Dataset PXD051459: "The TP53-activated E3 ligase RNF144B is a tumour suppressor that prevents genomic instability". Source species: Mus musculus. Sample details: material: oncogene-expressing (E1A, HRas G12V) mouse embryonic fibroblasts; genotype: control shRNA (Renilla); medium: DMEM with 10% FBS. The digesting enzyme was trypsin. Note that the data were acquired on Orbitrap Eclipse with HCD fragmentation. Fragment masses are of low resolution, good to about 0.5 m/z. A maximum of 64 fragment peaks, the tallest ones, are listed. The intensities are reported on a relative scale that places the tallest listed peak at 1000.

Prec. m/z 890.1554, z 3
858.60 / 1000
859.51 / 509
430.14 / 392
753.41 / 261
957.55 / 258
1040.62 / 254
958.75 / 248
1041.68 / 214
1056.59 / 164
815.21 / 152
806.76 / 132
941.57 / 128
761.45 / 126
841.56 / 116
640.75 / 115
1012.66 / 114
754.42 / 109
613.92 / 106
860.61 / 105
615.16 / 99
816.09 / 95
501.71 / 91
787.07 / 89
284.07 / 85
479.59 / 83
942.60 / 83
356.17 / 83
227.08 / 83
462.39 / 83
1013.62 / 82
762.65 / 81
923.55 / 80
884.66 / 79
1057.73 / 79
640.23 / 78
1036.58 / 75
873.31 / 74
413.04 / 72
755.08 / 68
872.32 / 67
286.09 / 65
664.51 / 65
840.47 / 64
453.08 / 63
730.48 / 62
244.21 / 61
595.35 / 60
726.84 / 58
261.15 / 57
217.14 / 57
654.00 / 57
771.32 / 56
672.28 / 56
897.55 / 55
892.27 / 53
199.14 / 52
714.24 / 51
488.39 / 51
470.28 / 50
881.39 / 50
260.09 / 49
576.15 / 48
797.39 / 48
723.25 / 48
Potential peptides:
  GRAELLISTVGPEEC(cam)VVPFLTRPK 99%
Modifications: carbamidomethylation on C15 | Molecular formula: C119H198N32O35S | Precursor mass error: +1.0 ppm | Explained intensity: 58% | Bond coverage: 10 of 23 | Organism: Mus musculus | Measured neutral mass: 2667.444 Da | Stretches of unproven order: G1-L6, S8-T9, G11-E14, F19-R22, P23-K24
Explained peaks: 244.21: y2+ | 761.45: y6+ | 858.60: y7+ | 430.14: y7++ | 957.55: y8+ | 479.59: y8++ | 1056.59: y9+ | 815.21: y14++ | 640.23: b6+ | 753.41: b7+ | 941.57: b9+ | 1040.62: b10+ | 726.84: b14++ | 227.08: y2-NH3+ | 923.55: b9-H2O+ | 1012.66: a10+ | 806.76: b15++ or y14-NH3++ | 841.56: y7-NH3+ or b23+++ | 754.42: b7+ 13C | 762.65: y6+ 13C | 859.51: y7+ 13C | 942.60: b9+ 13C | 1057.73: y9+ 13C